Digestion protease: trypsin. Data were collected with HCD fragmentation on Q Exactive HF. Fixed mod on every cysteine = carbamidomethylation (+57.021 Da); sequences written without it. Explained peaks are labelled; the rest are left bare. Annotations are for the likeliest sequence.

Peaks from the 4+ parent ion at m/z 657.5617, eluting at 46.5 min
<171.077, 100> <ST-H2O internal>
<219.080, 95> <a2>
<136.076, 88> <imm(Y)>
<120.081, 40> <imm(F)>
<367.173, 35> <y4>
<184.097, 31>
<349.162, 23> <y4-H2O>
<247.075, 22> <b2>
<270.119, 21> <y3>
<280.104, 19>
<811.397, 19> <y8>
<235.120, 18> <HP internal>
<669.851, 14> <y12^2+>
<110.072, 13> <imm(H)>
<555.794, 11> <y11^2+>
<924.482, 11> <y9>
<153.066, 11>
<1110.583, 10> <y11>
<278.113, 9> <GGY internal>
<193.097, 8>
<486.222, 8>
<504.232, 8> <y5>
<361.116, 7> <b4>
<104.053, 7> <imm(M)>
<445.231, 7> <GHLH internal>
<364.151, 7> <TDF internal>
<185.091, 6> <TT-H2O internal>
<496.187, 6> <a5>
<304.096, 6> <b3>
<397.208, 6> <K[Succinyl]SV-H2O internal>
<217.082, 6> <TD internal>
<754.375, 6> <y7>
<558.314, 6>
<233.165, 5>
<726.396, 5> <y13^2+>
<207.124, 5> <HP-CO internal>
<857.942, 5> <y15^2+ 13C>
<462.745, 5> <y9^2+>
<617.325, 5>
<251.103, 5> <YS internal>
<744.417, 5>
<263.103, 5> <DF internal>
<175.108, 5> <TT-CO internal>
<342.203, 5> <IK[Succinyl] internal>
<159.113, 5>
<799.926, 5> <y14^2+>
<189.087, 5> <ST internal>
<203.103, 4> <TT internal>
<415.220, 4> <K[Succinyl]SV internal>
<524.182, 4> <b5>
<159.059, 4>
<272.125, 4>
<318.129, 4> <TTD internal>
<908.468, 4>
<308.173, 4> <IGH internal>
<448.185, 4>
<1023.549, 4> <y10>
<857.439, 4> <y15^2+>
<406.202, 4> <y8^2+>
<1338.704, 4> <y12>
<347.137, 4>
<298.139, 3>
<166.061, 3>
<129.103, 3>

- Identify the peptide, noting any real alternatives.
  #1 DMGGYSTTTDFIK[Succinyl]SVIGHLHPHGG: 99%

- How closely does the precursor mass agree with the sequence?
  m/z (calc) = 657.5603; error = +2.1 ppm.

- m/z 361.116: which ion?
  Peak at m/z 361.116, assigned b4: the first 4 residues (DMGG), charge 1+.

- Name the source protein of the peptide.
  Isocitrate dehydrogenase [NAD] subunit, mitochondrial (Idh3b, Q91VA7), residues 361 to 384.

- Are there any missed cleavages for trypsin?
  Count: 0.